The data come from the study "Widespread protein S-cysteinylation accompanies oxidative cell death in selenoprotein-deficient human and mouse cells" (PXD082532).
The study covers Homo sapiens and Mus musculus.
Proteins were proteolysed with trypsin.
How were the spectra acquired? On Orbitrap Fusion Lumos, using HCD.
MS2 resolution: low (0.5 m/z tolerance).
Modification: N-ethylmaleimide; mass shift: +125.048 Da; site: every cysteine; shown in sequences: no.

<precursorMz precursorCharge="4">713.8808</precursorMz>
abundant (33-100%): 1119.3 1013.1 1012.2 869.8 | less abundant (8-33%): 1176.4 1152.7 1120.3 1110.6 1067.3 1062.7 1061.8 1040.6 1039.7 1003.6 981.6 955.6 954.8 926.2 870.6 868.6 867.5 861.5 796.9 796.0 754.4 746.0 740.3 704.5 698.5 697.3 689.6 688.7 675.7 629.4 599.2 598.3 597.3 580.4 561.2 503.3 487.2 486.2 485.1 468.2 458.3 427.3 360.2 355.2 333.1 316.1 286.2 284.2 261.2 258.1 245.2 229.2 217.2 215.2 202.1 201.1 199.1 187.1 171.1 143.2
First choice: GISNMLDVN[+0.9840]GLFTLSHITQLVLSHNK (good, 95%)
PTMs: deamidation on N9
Elemental formula: C126H206N34O39S
Precursor mass error: +1.4 ppm
Backbone bonds with an ion: 16 of 25
Species: Homo sapiens
Observed mass: 2851.494 Da
Peak identities: 143.2 -> a2; 171.1 -> b2; 258.1 -> b3; 261.2 -> y2; 355.2 -> b4-NH3; 468.2 -> y4-NH3; 485.1 -> y4; 486.2 -> b5-NH3; 503.3 -> b5; 598.3 -> y5; 697.3 -> y6; 698.5 -> y6 iso1; 796.0 -> y14^2; 869.8 -> y15^2; 926.2 -> y16^2; 954.8 -> y17^2; 1012.2 -> y18^2; 1039.7 -> y9; 1040.6 -> y9 iso1; 1061.8 -> y19^2; 1119.3 -> y20^2; 1152.7 -> y10